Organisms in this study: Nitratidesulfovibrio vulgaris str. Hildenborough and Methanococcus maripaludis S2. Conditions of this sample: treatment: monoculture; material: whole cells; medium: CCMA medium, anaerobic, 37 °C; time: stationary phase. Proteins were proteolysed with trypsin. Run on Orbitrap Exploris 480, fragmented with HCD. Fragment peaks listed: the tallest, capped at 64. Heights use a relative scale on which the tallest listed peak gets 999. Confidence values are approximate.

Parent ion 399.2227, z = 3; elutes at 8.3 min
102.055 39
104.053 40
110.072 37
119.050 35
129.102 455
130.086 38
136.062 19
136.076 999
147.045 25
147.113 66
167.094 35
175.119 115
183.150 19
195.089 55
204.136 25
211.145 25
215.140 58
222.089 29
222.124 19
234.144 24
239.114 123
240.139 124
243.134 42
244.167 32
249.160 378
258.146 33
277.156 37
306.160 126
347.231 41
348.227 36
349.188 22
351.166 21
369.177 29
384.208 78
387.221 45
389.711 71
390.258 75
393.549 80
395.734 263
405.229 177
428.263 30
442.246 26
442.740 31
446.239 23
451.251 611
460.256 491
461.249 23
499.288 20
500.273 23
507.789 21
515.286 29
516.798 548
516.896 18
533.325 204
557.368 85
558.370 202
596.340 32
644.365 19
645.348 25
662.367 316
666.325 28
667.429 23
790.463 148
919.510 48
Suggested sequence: YIEKEKVMR (very strong)
PTMs: none | Calculated monoisotopic mass: 1194.6431 Da | Precursor mass error: +2.7 ppm | Cleavages seen: 8 of 8 | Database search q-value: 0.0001 | Residues the ladder does not order: none
Marked peaks: E immonium at 102.06, M immonium at 104.05, Y immonium at 136.08, y1 at 175.12, int(IE-CO) at 215.14, int(IE) at 243.13, a2 at 249.16, int(EK) at 258.15, b2 at 277.16, y2 at 306.16, y6-NH3^2 at 387.22, p-NH3^3 at 393.55, y6^2 at 395.73, y3 at 405.23, y7-H2O^2 at 451.25, y7^2 at 460.26, int(IEKE) at 500.27, y8-H2O^2 at 507.79, int(EKEK) at 515.29, y8^2 at 516.80, y4 at 533.33, y5 at 662.37, y6 at 790.46, y7 at 919.51